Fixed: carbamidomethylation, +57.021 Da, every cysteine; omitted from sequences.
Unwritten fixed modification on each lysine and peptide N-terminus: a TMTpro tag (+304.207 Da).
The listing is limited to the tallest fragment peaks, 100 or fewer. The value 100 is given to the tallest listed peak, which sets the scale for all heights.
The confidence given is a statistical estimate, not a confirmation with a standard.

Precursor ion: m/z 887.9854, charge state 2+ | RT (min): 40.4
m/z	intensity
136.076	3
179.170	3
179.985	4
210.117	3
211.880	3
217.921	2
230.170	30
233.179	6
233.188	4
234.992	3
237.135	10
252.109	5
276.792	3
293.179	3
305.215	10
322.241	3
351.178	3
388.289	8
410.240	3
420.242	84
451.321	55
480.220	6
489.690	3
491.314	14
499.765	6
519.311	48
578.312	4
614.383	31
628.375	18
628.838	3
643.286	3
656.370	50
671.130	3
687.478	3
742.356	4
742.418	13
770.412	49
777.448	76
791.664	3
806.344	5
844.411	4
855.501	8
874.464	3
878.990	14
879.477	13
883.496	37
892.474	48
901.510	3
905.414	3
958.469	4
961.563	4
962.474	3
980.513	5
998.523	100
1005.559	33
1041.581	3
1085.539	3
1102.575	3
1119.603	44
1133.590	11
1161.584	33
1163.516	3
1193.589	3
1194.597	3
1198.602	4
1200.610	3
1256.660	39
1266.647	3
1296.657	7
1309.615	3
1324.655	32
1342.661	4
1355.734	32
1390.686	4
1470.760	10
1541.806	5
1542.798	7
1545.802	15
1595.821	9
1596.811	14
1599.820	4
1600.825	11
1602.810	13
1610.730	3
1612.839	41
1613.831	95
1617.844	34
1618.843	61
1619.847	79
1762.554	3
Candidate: DVHNLDYYK (99%)
Modifications: only the fixed ones; Chemical formula: C69[13C]14H125N15[15N]4O23; Monoisotopic mass: 1773.9547 Da; Precursor mass error: +0.9 ppm; Matched intensity: 62%; Cleavages seen: 8 of 8; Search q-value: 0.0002; Source protein: Fibroblast growth factor receptor 3 (Fgfr3, Q61851); Location: 635-643; Taxon: Mus musculus
Ion assignments: 136.076 -> Y immonium, 237.135 -> int VH, 252.109 -> int HN, 305.215 -> cleaved tag, 351.178 -> int VHN, 420.242 -> b1, 451.321 -> y1, 480.220 -> int HNLD, 491.314 -> a2, 499.765 -> b6^2, 519.311 -> b2, 614.383 -> y2, 628.375 -> a3, 628.838 -> y7^2, 656.370 -> b3, 742.418 -> a4, 770.412 -> b4, 777.448 -> y3, 855.501 -> a5, 874.464 -> y4-H2O, 879.477 -> p-NH3^2, 883.496 -> b5, 892.474 -> y4, 980.513 -> b6-H2O, 998.523 -> b6, 1005.559 -> y5, 1102.575 -> y6-NH3, 1119.603 -> y6, 1133.590 -> a7, 1161.584 -> b7, 1256.660 -> y7, 1296.657 -> a8, 1324.655 -> b8, 1355.734 -> y8

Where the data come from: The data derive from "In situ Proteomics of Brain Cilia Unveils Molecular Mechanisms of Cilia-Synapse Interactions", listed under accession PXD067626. Sample organism: Mus musculus. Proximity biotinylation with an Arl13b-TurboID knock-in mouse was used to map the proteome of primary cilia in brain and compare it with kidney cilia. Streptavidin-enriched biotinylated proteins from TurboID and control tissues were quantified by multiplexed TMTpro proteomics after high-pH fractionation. Conditions of this sample: extract: streptavidin-enriched biotinylated proteins; fraction: fraction 5. Digestion enzyme: trypsin. Fragmentation used: HCD.